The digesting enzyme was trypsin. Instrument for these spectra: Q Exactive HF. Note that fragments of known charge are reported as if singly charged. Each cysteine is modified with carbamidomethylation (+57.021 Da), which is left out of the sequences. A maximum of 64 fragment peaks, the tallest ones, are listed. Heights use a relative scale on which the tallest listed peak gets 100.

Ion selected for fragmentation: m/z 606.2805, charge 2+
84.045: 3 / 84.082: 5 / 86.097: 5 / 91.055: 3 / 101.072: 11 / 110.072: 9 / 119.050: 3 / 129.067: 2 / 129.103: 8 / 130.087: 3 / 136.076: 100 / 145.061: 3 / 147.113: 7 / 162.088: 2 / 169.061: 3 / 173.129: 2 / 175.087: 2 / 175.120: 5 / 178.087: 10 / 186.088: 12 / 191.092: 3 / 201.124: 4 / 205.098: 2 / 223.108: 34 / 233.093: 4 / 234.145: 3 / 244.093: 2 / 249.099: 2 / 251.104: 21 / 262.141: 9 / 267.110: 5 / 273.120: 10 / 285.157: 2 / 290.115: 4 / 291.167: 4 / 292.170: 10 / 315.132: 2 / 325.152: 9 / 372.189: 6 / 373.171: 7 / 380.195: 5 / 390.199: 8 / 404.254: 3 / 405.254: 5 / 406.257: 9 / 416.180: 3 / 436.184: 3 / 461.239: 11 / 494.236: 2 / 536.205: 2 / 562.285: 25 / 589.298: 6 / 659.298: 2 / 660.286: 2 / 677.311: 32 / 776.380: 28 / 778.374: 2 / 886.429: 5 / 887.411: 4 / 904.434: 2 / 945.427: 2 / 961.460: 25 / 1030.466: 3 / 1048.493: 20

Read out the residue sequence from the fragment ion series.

The neutral mass is 1210.546 Da for the 2+ precursor at m/z 606.2805.

Here is the y series, read from the C-terminus and starting from water plus a proton (19.018):
y1 147.113: +128.095 = K
y2 262.141: +115.028 = D
y3 390.199: +128.058 = Q
y4 461.239: +71.040 = A
y5 562.285: +101.046 = T
y6 677.311: +115.026 = D
y7 776.380: +99.069 = V
y8 904.434: +128.054 = Q
y9 961.460: +57.026 = G
y10 1048.493: +87.033 = S
Taking the last y ion from MH+ leaves 163.06 = Y

b series from the N-terminal end, starting value H+ (1.007):
b2 251.104: +250.097 = a gap (could be S + Y, in either order)
b4 436.184: +185.080 = a gap (could be A + N, or G + Q, in either order)

Peptide match YSGQVDTAQDK; calc. mass 1210.547 Da.

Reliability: 99%
Identified fragments:
84.045 → Imm-Q-NH3
84.082 → Imm-K-NH3
101.072 → Imm-Q
129.103 → y1-H2O
130.087 → y1-NH3
136.076 → Imm-Y
145.061 → internal-SG
147.113 → y1
186.088 → internal-GQ
223.108 → a2
233.093 → b2-H2O
244.093 → internal-QD
251.104 → b2
262.141 → y2
273.120 → internal-SGQ
285.157 → internal-GQV
290.115 → b3-H2O
315.132 → internal-AQD
372.189 → y3-H2O
373.171 → y3-NH3
390.199 → y3
416.180 → internal-DTAQ
436.184 → b4
461.239 → y4
562.285 → y5
659.298 → y6-H2O
660.286 → y6-NH3
677.311 → y6
776.380 → y7
886.429 → y8-H2O
887.411 → y8-NH3
904.434 → y8
961.460 → y9
1048.493 → y10